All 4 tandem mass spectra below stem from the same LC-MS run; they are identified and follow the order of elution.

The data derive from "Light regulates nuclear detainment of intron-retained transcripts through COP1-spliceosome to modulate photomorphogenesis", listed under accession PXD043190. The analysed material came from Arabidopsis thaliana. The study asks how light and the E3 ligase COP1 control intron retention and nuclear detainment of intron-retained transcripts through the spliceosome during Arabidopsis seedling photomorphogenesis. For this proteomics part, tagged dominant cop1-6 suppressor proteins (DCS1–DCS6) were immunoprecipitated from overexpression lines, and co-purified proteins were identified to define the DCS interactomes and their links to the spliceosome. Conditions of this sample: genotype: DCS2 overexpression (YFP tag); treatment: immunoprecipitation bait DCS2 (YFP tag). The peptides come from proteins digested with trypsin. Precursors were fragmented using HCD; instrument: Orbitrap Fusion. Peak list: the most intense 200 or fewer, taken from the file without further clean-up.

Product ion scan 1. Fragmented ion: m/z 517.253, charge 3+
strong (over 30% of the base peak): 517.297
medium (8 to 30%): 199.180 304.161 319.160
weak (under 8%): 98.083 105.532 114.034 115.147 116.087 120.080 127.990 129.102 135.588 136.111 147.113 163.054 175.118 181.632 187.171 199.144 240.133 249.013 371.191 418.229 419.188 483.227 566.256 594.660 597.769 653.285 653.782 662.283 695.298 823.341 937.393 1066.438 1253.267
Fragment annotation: 175.118 = y(1) | 304.161 = y(2) | 419.188 = y(3) | 566.256 = y(4) | 695.298 = y(5) | 823.341 = y(6) | 937.393 = y(7) | 1066.438 = y(8) | 597.769 = y(9)^2 | 662.283 = y(10)^2 | 653.285 = y(10)-18^2 | 653.782 = y(10)-17^2 | 199.180 = a(2) | 120.080 = Imm-F
Best candidate: LIEKENQEFDER
Chance of being right: 99%
Intensity explained: 26%

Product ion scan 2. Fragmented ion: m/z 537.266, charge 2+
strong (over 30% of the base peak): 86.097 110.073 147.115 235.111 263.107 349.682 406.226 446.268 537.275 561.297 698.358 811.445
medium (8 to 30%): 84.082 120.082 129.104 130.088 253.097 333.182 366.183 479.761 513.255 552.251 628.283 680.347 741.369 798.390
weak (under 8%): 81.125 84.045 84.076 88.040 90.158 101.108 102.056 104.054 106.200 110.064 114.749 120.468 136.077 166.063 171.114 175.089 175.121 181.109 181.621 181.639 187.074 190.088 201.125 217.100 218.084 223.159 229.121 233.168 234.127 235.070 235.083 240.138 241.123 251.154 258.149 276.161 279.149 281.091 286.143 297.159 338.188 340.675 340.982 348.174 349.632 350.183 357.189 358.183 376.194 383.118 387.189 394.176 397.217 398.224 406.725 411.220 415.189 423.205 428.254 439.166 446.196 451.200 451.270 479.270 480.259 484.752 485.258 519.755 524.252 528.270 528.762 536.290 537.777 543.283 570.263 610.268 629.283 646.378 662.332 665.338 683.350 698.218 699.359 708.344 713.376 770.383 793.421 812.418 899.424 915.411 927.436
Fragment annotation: 147.115 = y(1) | 276.161 = y(2) | 333.182 = y(3) | 446.268 = y(4) | 561.297 = y(5) | 698.358 = y(6) | 349.682 = y(6)^2 | 811.445 = y(7) | 406.226 = y(7)^2 | 479.761 = y(8)^2 | 263.107 = b(2) | 376.194 = b(3) | 513.255 = b(4) | 628.283 = b(5) | 741.369 = b(6) | 798.390 = b(7) | 927.436 = b(8) | 129.104 = y(1)-18 | 130.088 = y(1)-17 | 258.149 = y(2)-18 | 428.254 = y(4)-18 | 543.283 = y(5)-18 | 680.347 = y(6)-18 | 340.675 = y(6)-18^2 | 397.217 = y(7)-18^2 | 358.183 = b(3)-18 | 610.268 = b(5)-18 | 88.040 = a(1) | 235.111 = a(2) | 485.258 = a(4) | 713.376 = a(6) | 528.270 = precursor-18^2 | 528.762 = precursor-17^2 | 537.275 = precursor^2 | 171.114 = int(IG) | 187.074 = int(GE) | 201.125 = int(DI-28) | 223.159 = int(IH-28) | 229.121 = int(DI) | 251.154 = int(IH) | 253.097 = int(HD) | 286.143 = int(DIG) | 366.183 = int(IHD) | 398.224 = int(FIH) | 415.189 = int(DIGE) | 423.205 = int(HDIG) | 479.270 = int(IHDI) | 84.045 = Imm-E-18 | 84.082 = Imm-K-17 | 86.097 = Imm-L/I | 101.108 = Imm-K | 102.056 = Imm-E | 110.073 = Imm-H | 120.082 = Imm-F | 350.183 = y(6)^2 isotope | 406.725 = y(7)^2 isotope | 480.259 = y(8)^2 isotope | 537.777 = precursor^2 isotope | 629.283 = b(5) isotope | 699.359 = y(6) isotope
Best candidate: DFIHDIGEK
Chance of being right: 99%
Intensity explained: 88%

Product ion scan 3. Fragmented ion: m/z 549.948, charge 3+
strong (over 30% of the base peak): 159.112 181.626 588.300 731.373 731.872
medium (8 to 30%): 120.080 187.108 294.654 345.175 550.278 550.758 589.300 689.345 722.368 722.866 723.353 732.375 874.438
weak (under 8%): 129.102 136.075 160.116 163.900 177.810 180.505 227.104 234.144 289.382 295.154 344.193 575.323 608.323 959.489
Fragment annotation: 234.144 = y(2) | 588.300 = y(5) | 294.654 = y(5)^2 | 689.345 = y(6) | 345.175 = y(6)^2 | 731.373 = y(13)^2 | 187.108 = b(2) | 959.489 = b(9) | 129.102 = y(1)-18 | 344.193 = y(3)-18 | 722.368 = y(13)-18^2 | 159.112 = a(2) | 227.104 = int(PE) | 120.080 = Imm-F | 160.116 = a(2) isotope | 589.300 = y(5) isotope | 722.866 = y(13)-18^2 isotope | 731.872 = y(13)^2 isotope | 732.375 = y(13)^2 2nd isotope
Best candidate: SVGDRLPSFTPEQSK
Chance of being right: 90%
Intensity explained: 77%

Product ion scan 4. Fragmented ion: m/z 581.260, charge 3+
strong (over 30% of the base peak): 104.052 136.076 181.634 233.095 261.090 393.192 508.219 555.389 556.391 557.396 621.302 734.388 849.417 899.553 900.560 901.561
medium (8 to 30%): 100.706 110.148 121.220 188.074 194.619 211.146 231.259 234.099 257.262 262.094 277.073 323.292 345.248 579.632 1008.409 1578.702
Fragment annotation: 393.192 = y(3) | 508.219 = y(4) | 621.302 = y(5) | 734.388 = y(6) | 849.417 = y(7) | 1578.702 = y(13) | 261.090 = b(2)-18 | 104.052 = Imm-M | 136.076 = Imm-Y | 262.094 = b(2)-18 isotope
Best candidate: YDKDQNEDLLDSMR
Chance of being right: 90%
Intensity explained: 37%